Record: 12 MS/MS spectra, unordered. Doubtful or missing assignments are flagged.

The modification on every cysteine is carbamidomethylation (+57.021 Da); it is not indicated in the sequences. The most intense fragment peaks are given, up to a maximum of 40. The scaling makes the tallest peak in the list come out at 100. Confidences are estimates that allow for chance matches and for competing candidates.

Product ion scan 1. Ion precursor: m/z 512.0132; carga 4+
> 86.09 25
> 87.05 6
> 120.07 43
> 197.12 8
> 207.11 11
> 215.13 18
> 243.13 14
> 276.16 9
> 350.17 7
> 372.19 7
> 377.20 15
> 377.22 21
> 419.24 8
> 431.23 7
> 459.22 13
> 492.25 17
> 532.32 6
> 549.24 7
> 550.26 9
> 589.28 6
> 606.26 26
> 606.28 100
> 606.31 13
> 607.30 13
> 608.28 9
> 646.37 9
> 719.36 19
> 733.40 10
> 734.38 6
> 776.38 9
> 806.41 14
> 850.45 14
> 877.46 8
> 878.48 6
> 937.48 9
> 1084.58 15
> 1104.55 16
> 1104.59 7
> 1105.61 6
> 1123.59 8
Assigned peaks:
  276.16 y2
  377.22 y3
  492.25 y4
  606.28 y6
  719.36 y7
  776.38 y8
  372.19 b3-H2O
  459.22 b4-H2O
  806.41 b7-H2O
  877.46 b8-H2O
  1104.59 b10-H2O
  419.24 internal-PLHA
  532.32 internal-PLHAL
  646.37 internal-PLHALN
Ranking: {"ELFSPLHALNFGIGGDTTR": "90%"}
PTMs: none; Formula: C92H141N25O28; Taxon: Homo sapiens

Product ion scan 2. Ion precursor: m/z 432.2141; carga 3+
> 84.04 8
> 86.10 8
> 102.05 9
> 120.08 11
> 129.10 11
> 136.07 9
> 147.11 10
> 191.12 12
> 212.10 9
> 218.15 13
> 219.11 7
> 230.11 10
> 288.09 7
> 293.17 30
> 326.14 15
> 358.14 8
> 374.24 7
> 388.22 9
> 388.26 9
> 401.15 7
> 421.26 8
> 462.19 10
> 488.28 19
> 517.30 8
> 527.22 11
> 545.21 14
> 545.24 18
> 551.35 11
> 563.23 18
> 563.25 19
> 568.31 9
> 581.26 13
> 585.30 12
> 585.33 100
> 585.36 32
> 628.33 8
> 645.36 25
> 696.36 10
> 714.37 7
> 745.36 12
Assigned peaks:
  147.11 y1
  374.24 y3
  488.28 y4
  585.33 y5
  293.17 y5^2
  714.37 y6
  230.11 b2
  581.26 b5
  568.31 y5-NH3
  696.36 y6-H2O
  212.10 b2-H2O
  462.19 b4-H2O
  563.25 b5-H2O
  326.14 internal-PNN
  84.04 immonium E-H2O
  86.10 immonium L/I
  102.05 immonium E
  136.07 immonium Y
Ranking: {"QTYSTEPNNLK": "99%"}
PTMs: none; Formula: C55H87N15O21; Taxon: Homo sapiens

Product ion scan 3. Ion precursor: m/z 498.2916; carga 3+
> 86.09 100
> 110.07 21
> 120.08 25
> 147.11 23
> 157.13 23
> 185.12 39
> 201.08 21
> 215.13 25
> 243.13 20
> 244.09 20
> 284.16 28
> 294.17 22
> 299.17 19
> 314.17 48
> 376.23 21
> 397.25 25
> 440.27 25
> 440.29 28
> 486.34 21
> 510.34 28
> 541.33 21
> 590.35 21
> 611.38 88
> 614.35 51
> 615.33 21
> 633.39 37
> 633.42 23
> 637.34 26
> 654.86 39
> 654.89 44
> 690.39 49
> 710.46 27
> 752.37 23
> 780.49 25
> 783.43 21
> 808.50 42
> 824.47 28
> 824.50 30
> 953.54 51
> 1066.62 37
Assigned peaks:
  397.25 y3
  510.34 y4
  611.38 y5
  710.46 y6
  824.50 y7
  953.54 y8
  1066.62 y9
  590.35 y10^2
  690.39 y12^2
  314.17 b3
  783.43 b7
Ranking: {"IAELLENVTLIHK": "90%"}
PTMs: none; Formula: C68H117N17O20

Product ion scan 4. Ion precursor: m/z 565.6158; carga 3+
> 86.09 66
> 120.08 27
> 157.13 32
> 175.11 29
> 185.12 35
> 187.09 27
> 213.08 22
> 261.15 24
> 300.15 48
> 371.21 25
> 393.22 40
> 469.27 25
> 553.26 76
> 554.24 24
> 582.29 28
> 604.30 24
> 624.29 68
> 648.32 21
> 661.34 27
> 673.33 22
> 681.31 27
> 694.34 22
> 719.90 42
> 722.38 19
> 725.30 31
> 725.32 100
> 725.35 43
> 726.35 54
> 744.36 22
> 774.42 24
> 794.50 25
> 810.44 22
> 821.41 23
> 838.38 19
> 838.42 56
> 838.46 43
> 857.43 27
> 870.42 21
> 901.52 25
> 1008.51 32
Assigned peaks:
  393.22 y3
  553.26 y4
  624.29 y5
  725.35 y6
  838.42 y7
  744.36 b9
  857.43 b10
  821.41 y7-NH3
  582.29 b7-H2O
  726.35 b9-H2O
Ranking: {"ALDVGSGSGILTACFAR": "90%"}
PTMs: only the fixed ones; Formula: C72H119N21O24S; Taxon: Homo sapiens

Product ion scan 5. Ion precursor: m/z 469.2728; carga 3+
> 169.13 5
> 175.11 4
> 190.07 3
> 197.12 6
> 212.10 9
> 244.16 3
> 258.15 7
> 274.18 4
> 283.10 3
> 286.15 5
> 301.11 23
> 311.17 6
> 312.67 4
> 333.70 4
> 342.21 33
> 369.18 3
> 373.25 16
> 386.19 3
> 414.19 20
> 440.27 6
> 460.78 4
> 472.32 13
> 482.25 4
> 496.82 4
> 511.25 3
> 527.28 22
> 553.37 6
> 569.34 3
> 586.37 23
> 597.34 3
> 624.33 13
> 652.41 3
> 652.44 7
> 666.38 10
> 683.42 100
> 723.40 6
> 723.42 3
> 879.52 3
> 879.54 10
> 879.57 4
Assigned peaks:
  175.11 y1
  274.18 y2
  373.25 y3
  472.32 y4
  586.37 y5
  683.42 y6
  342.21 y6^2
  879.54 y8
  440.27 y8^2
  496.82 y9^2
  553.37 y10^2
  301.11 b3
  414.19 b4
  527.28 b5
  624.33 b6
  723.40 b7
  569.34 y5-NH3
  666.38 y6-NH3
  333.70 y6-NH3^2
  283.10 b3-H2O
  311.17 internal-VPN
Ranking: {"DGQILPVPNVVVR": "99%"}
PTMs: none; Formula: C63H108N18O18; Taxon: Homo sapiens

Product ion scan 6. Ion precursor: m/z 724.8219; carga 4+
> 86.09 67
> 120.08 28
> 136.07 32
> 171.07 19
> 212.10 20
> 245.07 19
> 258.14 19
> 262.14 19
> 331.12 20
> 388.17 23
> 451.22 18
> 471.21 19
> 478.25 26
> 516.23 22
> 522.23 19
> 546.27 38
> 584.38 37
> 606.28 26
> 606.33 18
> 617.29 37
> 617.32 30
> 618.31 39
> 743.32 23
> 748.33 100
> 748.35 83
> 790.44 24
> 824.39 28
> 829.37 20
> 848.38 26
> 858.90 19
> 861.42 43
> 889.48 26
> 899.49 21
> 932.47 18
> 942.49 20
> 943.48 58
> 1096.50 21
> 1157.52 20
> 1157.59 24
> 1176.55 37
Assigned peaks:
  546.27 y4
  748.33 y6
  861.42 y7
  932.47 y8
  1176.55 y10
  451.22 b4-NH3
  388.17 internal-NCL
Ranking: {"QEPLGSDSEGVNCLAYDEAIMAQQDR": "60%"}

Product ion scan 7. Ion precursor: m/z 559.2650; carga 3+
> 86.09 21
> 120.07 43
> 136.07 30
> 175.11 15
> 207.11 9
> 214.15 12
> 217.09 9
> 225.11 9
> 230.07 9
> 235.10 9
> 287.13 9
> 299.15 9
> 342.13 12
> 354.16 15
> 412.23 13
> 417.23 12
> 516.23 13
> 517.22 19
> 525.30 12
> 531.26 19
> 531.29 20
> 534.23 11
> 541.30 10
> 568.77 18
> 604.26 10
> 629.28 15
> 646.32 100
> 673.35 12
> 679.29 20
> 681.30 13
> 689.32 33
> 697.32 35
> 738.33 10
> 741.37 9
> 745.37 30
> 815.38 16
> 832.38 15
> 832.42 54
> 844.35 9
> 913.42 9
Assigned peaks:
  531.29 y4
  646.32 y5
  832.42 y7
  697.32 b5
  287.13 y2-NH3
  815.38 y7-NH3
  517.22 b4-NH3
  913.42 b7-H2O
  86.09 immonium L/I
Ranking: {"QIEYYFSVDNLER": "90%"}
PTMs: none; Formula: C76H110N18O25; Taxon: Homo sapiens

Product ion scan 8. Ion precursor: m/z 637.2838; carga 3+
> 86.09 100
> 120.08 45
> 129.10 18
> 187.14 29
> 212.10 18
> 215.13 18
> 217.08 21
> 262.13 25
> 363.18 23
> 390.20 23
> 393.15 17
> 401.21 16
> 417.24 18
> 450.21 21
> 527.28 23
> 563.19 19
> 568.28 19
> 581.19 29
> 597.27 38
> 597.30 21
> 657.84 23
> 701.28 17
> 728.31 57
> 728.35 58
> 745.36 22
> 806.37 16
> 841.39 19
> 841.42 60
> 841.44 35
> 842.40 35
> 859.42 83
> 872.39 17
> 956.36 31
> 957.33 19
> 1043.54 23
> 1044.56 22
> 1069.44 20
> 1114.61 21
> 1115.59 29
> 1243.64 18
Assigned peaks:
  262.13 y2
  363.18 y3
  450.21 y4
  728.31 y6
  841.42 y7
  581.19 b5
  956.36 b9
  1069.44 b10
  563.19 b5-H2O
  86.09 immonium L/I
  120.08 immonium F
Ranking: {"TCGFDFGGNIIMFSTDK": "90%"}
PTMs: only the fixed ones; Formula: C84H124N20O27S2; Taxon: Homo sapiens

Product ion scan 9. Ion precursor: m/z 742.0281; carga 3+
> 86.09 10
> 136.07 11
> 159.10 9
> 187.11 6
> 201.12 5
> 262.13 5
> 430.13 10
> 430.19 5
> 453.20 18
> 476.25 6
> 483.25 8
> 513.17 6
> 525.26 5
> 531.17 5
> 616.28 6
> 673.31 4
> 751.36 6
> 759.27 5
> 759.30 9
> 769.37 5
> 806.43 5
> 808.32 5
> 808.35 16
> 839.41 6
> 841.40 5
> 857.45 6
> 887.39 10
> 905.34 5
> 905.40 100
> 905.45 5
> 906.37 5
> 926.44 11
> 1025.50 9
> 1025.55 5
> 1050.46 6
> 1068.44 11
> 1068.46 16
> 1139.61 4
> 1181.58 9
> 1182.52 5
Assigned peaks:
  808.35 y7
  905.40 y8
  453.20 y8^2
  1068.46 y9
  187.11 b2
  616.28 b6
  673.31 b7
  857.45 b9
  887.39 y8-H2O
  1050.46 y9-H2O
  483.25 b5-H2O
  769.37 b8-NH3
  839.41 b9-H2O
  926.44 b10-H2O
  1139.61 b12-NH3
  430.13 internal-PGCD
  430.19 internal-NSLD
Ranking: {"SVNSLDGLASVLYPGCDTLDK": "90%"}
PTMs: only the fixed ones; Formula: C95H154N24O35S; Taxon: Homo sapiens

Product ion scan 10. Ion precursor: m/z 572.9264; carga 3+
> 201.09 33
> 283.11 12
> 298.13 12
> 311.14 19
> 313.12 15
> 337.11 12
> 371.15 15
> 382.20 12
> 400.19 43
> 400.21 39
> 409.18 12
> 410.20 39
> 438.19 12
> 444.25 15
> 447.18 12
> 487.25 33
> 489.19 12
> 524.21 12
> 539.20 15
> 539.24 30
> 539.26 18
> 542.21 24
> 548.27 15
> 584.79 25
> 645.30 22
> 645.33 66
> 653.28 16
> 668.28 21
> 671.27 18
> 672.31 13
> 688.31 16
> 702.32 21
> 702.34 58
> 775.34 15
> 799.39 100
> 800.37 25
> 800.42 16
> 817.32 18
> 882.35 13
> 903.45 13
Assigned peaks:
  487.25 y5
  645.33 y7
  702.34 y8
  799.39 y9
  400.21 y9^2
  201.09 b2
  817.32 b10
  584.79 y14-H2O^2
  671.27 b8-H2O
  410.20 internal-PGGTP
Ranking: {"AEGDSAGTAGTPGGTPAGDK": "90%"}
PTMs: none; Formula: C68H109N21O31; Taxon: Homo sapiens

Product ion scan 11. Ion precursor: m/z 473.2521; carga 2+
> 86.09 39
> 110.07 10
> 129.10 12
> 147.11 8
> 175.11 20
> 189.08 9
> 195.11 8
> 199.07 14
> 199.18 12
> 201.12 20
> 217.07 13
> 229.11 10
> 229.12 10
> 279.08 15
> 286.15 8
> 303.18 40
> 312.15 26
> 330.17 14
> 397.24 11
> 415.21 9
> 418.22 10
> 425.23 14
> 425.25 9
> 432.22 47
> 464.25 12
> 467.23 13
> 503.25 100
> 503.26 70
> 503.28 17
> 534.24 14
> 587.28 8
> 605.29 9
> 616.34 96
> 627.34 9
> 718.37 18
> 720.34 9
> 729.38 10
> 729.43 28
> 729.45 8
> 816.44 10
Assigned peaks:
  303.18 y2
  432.22 y3
  503.26 y4
  616.34 y5
  729.43 y6
  330.17 b3
  312.15 b3-H2O
  464.25 prec-H2O^2
  86.09 immonium L/I
Ranking: {"ESLLAEQR": "99%"}
PTMs: none; Formula: C39H68N12O15; Taxon: Homo sapiens

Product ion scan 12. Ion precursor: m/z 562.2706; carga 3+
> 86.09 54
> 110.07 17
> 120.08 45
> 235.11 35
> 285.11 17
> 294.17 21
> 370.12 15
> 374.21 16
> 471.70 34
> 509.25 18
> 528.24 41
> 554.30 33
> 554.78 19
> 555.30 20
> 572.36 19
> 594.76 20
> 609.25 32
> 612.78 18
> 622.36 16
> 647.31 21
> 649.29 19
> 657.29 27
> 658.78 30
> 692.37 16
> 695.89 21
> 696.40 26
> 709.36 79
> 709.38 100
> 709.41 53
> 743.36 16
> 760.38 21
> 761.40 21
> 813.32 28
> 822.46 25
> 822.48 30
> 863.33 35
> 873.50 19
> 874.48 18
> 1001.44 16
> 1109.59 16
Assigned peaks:
  622.36 y5
  709.38 y6
  822.48 y7
  863.33 b7
  692.37 y6-NH3
Ranking: {"AEQEEEFISNTLFK": "60%"}

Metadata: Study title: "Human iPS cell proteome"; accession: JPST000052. Sample from Homo sapiens. Proteome profiling of a human induced pluripotent stem cell line by one-shot nano LC-MS/MS using meter-scale monolithic silica capillary columns. The study assesses the depth and speed of single-run proteome analysis rather than comparing biological conditions. Proteolysis: trypsin. Instrument = TripleTOF 5600.